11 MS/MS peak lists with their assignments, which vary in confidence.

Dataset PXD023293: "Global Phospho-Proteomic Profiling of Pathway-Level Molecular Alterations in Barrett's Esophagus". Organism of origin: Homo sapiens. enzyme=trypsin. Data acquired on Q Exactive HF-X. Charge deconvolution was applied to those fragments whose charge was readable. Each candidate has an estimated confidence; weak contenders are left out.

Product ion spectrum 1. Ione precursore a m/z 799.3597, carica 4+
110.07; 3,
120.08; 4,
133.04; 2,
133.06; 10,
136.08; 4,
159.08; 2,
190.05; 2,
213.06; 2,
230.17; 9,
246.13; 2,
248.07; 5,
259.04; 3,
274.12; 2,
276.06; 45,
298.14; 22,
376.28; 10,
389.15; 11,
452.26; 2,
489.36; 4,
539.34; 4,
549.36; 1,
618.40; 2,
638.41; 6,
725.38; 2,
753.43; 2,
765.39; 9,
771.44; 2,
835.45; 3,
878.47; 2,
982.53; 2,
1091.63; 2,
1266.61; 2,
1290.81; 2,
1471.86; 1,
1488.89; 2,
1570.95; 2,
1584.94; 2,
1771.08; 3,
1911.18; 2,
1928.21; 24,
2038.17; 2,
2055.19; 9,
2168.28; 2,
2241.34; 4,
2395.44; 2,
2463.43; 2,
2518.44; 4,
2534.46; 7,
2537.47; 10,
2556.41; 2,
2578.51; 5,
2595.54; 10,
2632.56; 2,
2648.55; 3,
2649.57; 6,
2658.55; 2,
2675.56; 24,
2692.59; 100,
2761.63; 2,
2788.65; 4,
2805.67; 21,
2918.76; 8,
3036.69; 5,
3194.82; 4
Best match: [+42.0106]-M[+15.9949]EDSMDMDMSPLRPQNYLFGC[+57.0215]ELK[+229.1629] (prob. 70%) / [+42.0106]-MEDSM[+15.9949]DMDMSPLRPQNYLFGC[+57.0215]ELK[+229.1629] (prob. 5%) / [+42.0106]-MEDSMDMDM[+15.9949]SPLRPQNYLFGC[+57.0215]ELK[+229.1629] (prob. 5%) / [+42.0106]-MEDSMDM[+15.9949]DMSPLRPQNYLFGC[+57.0215]ELK[+229.1629] (prob. 5%)
Ion assignments (first sequence): 120.08: imm(F) | 133.04: imm(C(cam)) | 136.08: imm(Y) | 190.05: b1 | 230.17: intact tag | 376.28: y1 | 489.36: y2 | 618.40: y3 | 835.45: y5 | 982.53: y6

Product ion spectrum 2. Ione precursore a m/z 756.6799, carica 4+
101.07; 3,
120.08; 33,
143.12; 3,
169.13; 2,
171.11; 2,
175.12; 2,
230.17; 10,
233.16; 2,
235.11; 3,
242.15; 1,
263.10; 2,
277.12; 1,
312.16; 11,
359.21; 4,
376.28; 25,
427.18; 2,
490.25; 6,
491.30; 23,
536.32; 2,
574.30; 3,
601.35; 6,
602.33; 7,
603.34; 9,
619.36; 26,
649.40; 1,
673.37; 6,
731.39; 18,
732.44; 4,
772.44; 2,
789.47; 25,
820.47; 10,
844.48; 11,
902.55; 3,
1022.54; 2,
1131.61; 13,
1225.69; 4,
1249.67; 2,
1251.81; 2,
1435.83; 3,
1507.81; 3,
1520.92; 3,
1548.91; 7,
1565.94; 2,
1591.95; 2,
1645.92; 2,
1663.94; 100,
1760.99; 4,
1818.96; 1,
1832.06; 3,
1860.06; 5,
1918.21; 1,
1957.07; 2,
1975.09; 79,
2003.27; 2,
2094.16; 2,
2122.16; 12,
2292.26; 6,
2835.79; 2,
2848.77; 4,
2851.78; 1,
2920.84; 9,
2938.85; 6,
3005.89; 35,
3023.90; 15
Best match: [+229.1629]-EMIQLPGARPILDPVDFLGLQDK[+229.1629] (prob. 99%)
Ion assignments: 101.07: imm(Q) | 120.08: imm(F) | 143.12: int(LG-CO) | 171.11: int(LG) | 230.17: intact tag | 235.11: int(DF-CO) | 242.15: int(IQ) | 263.10: int(DF) | 312.16: int(DPV) | 359.21: b1 | 376.28: y1 | 427.18: int(DPVD) | 490.25: b2 | 491.30: y2 | 601.35: y3-H2O | 602.33: y3-NH3 | 603.34: b3 | 619.36: y3 | 731.39: b4 | 732.44: y4 | 772.44: y5-NH3 | 789.47: y5 | 844.48: b5 | 902.55: y6 | 1225.69: b9 | 1435.83: b11 | 1520.92: a12 | 1548.91: b12 | 1645.92: b13-H2O | 1663.94: b13 | 1760.99: b14 | 1832.06: a15 | 1860.06: b15 | 1957.07: b16-H2O | 1975.09: b16 | 2094.16: a17 | 2122.16: b17 | 2292.26: b19

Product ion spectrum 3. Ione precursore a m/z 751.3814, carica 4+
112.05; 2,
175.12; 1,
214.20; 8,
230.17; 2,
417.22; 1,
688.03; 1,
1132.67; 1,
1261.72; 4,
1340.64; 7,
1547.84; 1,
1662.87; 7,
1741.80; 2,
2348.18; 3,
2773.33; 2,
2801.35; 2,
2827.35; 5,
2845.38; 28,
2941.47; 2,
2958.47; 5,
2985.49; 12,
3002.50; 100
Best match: [+229.1629]-TSK[+229.1629]QTQEATNDQNRGTETHGQGR (prob. 90%)
Ion assignments: 175.12: y1 | 230.17: intact tag | 417.22: y4 | 1132.67: b6 | 1261.72: b7 | 1340.64: y12 | 1547.84: b10 | 1662.87: b11 | 1741.80: y16 | 2348.18: b17 | 3002.50: precursor

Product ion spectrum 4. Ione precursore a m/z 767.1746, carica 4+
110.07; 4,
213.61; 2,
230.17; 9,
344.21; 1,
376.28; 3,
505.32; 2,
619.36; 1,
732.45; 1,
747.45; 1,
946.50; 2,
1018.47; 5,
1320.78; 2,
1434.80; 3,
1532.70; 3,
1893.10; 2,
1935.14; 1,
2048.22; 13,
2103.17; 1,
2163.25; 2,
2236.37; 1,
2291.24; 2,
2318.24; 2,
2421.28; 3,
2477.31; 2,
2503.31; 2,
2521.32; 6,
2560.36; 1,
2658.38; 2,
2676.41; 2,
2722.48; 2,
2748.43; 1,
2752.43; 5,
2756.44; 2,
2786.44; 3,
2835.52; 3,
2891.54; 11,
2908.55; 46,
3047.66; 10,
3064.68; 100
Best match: [+229.1629]-NTQSNEDLK[+229.1629]QEK[+229.1629]SELEEK[+229.1629] (prob. 90%)
Ion assignments: 230.17: intact tag | 344.21: b1 | 376.28: y1 | 505.32: y2 | 747.45: y4 | 946.50: y6-NH3 | 1018.47: b7 | 1320.78: y7 | 1935.14: y10 | 2048.22: y11 | 2103.17: b12 | 2163.25: y12 | 2722.48: y17

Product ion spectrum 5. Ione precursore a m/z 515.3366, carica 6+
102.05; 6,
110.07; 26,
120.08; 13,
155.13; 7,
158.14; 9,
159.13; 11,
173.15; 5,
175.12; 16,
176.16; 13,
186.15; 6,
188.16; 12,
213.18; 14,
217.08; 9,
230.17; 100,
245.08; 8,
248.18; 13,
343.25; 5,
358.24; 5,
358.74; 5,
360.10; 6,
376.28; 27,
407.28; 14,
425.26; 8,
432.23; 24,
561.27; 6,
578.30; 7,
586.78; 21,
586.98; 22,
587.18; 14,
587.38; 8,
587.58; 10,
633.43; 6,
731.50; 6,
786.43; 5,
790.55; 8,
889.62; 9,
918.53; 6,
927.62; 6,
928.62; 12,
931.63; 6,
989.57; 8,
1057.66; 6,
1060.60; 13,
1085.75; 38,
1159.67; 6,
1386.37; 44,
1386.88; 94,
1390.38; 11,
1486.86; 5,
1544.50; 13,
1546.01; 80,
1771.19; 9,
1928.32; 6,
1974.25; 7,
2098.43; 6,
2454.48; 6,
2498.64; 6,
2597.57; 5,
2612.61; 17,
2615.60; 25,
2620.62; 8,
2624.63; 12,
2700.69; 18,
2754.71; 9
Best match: [+229.1629]-SDEK[+229.1629]AAVAGK[+229.1629]K[+229.1629]PVVGK[+229.1629]K[+229.1629] (prob. 99%)
Ion assignments: 102.05: imm(E) | 230.17: intact tag | 376.28: y1 | 432.23: b2 | 561.27: b3 | 790.55: y3 | 889.62: y4 | 918.53: b4 | 989.57: b5 | 1060.60: b6 | 1085.75: y6 | 1159.67: b7 | 1928.32: y10 | 2098.43: y12

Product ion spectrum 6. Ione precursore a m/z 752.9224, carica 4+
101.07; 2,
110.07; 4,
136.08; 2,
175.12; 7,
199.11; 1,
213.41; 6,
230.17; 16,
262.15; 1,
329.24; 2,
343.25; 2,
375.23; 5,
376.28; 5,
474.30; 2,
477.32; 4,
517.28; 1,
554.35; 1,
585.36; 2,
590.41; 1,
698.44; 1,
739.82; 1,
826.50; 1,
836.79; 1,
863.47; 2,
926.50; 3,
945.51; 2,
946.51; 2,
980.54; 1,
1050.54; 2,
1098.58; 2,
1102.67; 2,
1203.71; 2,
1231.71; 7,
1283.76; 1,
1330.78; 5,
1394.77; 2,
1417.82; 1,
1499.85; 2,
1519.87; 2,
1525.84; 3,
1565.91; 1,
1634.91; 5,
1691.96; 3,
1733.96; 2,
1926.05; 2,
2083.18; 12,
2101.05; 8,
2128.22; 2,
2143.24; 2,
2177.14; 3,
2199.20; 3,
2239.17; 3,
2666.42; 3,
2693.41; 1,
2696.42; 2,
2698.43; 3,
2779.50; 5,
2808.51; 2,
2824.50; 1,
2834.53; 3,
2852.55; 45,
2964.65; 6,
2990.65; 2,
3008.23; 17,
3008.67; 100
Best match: [+229.1629]-LMTHVDK[+229.1629]AEGTTYRDELLTK[+229.1629] (prob. 90%)
Ion assignments: 110.07: imm(H) | 136.08: imm(Y) | 230.17: intact tag | 343.25: b1 | 376.28: y1 | 474.30: b2 | 477.32: y2 | 590.41: y3 | 863.47: y13++ | 926.50: b6 | 1283.76: b7 | 1525.84: y11 | 2083.18: y14 | 2177.14: b15 | 2666.42: y19 | 3008.67: precursor

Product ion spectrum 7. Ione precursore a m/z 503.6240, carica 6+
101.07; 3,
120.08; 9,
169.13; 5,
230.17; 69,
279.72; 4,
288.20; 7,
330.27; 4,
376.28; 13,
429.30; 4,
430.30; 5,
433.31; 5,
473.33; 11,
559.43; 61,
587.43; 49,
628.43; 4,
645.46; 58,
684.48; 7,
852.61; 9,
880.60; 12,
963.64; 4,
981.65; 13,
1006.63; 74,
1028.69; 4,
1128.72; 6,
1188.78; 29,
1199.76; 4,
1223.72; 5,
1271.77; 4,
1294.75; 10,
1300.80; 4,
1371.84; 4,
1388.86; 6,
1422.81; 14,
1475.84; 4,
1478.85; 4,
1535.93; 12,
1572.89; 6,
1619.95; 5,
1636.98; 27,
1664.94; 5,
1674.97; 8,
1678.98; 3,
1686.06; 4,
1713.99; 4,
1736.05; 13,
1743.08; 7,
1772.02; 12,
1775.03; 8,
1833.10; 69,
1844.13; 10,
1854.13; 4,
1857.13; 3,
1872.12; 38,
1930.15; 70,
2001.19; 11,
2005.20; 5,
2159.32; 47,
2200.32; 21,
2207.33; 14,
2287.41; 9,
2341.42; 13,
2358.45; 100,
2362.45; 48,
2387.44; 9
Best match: [+229.1629]-HLEK[+229.1629]QEAQLELPEQQVGQPK[+229.1629] (prob. 90%)
Ion assignments: 101.07: imm(Q) | 230.17: intact tag | 376.28: y1 | 473.33: y2 | 1223.72: b6 | 1294.75: b7 | 1422.81: b8 | 1664.94: b10

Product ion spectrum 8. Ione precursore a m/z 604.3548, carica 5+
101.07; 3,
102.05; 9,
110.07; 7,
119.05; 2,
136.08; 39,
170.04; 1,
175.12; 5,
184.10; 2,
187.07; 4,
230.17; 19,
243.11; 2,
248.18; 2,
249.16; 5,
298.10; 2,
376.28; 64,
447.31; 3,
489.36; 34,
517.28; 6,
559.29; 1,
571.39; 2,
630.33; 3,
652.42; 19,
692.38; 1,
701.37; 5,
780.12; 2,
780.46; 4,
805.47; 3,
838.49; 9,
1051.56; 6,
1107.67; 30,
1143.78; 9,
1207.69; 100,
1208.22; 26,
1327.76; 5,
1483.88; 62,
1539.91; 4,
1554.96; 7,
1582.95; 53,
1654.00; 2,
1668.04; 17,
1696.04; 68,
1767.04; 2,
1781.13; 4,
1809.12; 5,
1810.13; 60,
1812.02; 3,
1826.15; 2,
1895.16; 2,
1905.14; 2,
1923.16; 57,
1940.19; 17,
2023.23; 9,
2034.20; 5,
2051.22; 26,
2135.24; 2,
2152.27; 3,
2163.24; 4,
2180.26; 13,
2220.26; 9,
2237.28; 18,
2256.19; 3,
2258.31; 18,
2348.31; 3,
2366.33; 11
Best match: [+229.1629]-TADK[+229.1629]HK[+229.1629]DVIINQEGEYIK[+229.1629] (prob. 99%)
Ion assignments: 101.07: imm(Q) | 102.05: imm(E) | 110.07: imm(H) | 136.08: imm(Y) | 187.07: int(AD) | 230.17: intact tag | 243.11: int(NQ) | 376.28: y1 | 489.36: y2 | 517.28: b3 | 652.42: y3 | 838.49: y5 | 1483.88: b7 | 1554.96: a8 | 1582.95: b8 | 1668.04: a9 | 1696.04: b9 | 1781.13: a10 | 1809.12: b10 | 1895.16: a11 | 1905.14: b11-H2O | 1923.16: b11 | 2023.23: a12 | 2034.20: b12-NH3 | 2051.22: b12 | 2152.27: a13 | 2163.24: b13-NH3 | 2180.26: b13 | 2220.26: b14-NH3 | 2237.28: b14 | 2348.31: b15-H2O | 2366.33: b15

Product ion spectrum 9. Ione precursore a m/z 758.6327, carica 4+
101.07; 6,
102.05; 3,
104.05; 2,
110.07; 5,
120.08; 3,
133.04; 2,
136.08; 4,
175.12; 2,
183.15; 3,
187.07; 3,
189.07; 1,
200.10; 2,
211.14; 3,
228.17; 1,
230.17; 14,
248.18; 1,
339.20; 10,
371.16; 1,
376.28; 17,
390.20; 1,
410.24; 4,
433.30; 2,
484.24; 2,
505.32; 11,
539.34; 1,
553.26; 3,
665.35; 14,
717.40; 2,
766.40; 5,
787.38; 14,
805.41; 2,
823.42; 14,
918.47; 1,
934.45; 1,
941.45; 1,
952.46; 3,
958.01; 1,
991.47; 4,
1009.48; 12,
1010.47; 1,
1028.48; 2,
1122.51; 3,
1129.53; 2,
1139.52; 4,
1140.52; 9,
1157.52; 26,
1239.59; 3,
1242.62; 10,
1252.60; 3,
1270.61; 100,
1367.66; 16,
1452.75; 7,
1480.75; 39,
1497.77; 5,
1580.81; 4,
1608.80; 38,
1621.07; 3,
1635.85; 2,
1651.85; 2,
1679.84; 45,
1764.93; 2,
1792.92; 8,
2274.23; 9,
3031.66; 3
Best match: [+229.1629]-C[+57.0215]YPHPGSELPLQALVMGEGTC[+57.0215]EK[+229.1629] (prob. 99%)
Ion assignments: 101.07: imm(Q) | 102.05: imm(E) | 104.05: imm(M) | 110.07: imm(H) | 133.04: imm(C(cam)) | 136.08: imm(Y) | 183.15: int(LP-CO) | 187.07: int(GE) | 189.07: int(MG) | 200.10: int(QA) | 211.14: int(LP) | 230.17: intact tag | 339.20: int(PLQ) | 371.16: int(PGSE) | 376.28: y1 | 390.20: b1 | 410.24: int(PLQA) | 484.24: int(PGSEL) | 505.32: y2 | 553.26: b2 | 665.35: y3 | 766.40: y4 | 787.38: b4 | 805.41: y5-H2O | 823.42: y5 | 934.45: y6-H2O | 941.45: b6 | 952.46: y6 | 991.47: y7-H2O | 1009.48: y7 | 1010.47: b7-H2O | 1028.48: b7 | 1122.51: y8-H2O | 1129.53: a8 | 1139.52: b8-H2O | 1140.52: y8 | 1157.52: b8 | 1239.59: y9 | 1242.62: a9 | 1252.60: b9-H2O | 1270.61: b9 | 1367.66: b10 | 1452.75: a11 | 1480.75: b11 | 1580.81: a12 | 1608.80: b12 | 1651.85: a13 | 1679.84: b13 | 1764.93: a14 | 1792.92: b14

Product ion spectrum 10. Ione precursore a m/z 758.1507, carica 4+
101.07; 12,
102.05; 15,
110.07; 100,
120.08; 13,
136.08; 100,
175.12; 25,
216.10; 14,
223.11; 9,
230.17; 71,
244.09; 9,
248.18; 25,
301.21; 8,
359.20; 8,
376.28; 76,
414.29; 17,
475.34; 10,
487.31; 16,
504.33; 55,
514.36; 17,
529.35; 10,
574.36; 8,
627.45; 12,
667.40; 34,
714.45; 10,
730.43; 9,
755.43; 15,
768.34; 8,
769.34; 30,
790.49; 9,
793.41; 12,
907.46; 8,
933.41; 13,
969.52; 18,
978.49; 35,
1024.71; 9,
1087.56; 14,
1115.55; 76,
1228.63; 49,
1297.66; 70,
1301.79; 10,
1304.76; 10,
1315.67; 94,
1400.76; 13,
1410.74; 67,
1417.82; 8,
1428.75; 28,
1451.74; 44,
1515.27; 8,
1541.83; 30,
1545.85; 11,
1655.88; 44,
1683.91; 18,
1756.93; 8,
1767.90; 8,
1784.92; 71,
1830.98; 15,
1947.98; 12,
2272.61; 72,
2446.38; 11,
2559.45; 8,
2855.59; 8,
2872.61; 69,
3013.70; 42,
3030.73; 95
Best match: [+229.1629]-MFLGDNAHLSIINEYLSQSYQK[+229.1629] (prob. 99%)
Ion assignments: 101.07: imm(Q) | 102.05: imm(E) | 110.07: imm(H) | 120.08: imm(F) | 136.08: imm(Y) | 216.10: int(SQ) | 230.17: intact tag | 244.09: int(NE) | 376.28: y1 | 487.31: y2-NH3 | 504.33: y2 | 667.40: y3 | 793.41: b5 | 907.46: b6 | 969.52: y6 | 978.49: b7 | 1087.56: a8 | 1115.55: b8 | 1228.63: b9 | 1297.66: b10-H2O | 1315.67: b10 | 1400.76: a11 | 1410.74: b11-H2O | 1428.75: b11 | 1541.83: b12 | 1655.88: b13 | 1756.93: a14 | 1767.90: b14-NH3 | 1784.92: b14 | 1947.98: b15

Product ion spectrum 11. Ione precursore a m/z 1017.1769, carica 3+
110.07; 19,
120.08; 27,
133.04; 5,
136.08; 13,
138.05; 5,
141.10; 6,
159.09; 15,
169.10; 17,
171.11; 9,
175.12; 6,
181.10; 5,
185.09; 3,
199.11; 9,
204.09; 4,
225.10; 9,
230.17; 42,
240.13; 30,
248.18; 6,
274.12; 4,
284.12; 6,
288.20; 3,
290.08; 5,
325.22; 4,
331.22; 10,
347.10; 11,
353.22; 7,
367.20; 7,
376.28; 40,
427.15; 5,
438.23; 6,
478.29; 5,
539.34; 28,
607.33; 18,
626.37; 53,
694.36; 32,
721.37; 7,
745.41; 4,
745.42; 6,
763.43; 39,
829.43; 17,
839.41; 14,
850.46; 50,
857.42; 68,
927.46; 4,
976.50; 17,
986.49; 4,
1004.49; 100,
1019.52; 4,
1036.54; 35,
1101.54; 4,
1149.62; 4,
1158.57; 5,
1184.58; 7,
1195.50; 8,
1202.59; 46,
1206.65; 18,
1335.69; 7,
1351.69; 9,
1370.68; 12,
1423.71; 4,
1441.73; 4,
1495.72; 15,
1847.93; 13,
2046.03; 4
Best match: [+229.1629]-TFESYFPTPAALC[+57.0215]EGLWSHSYK[+229.1629] (prob. 99%)
Ion assignments: 110.07: imm(H) | 120.08: imm(F) | 133.04: imm(C(cam)) | 136.08: imm(Y) | 141.10: int(PA-CO) | 159.09: imm(W) | 169.10: int(PA) | 171.11: int(GL) | 181.10: int(PT-H2O) | 199.11: int(PT) | 225.10: int(SH) | 230.17: intact tag | 240.13: int(PAA) | 274.12: int(LC[+57.0215]) | 290.08: int(C[+57.0215]E) | 331.22: b1 | 347.10: int(C[+57.0215]EG) | 353.22: int(PAAL) | 367.20: int(PTPA) | 376.28: y1 | 438.23: int(PTPAA) | 478.29: b2 | 539.34: y2 | 607.33: b3 | 626.37: y3 | 694.36: b4 | 745.42: y4-H2O | 763.43: y4 | 829.43: a5 | 839.41: b5-H2O | 850.46: y5 | 857.42: b5 | 976.50: a6 | 986.49: b6-H2O | 1004.49: b6 | 1019.52: y6-NH3 | 1036.54: y6 | 1101.54: b7 | 1149.62: y7 | 1184.58: b8-H2O | 1202.59: b8 | 1206.65: y8 | 1335.69: y9 | 1370.68: b10 | 1423.71: b11-H2O | 1441.73: b11 | 1495.72: y10 | 1847.93: y14 | 2046.03: y16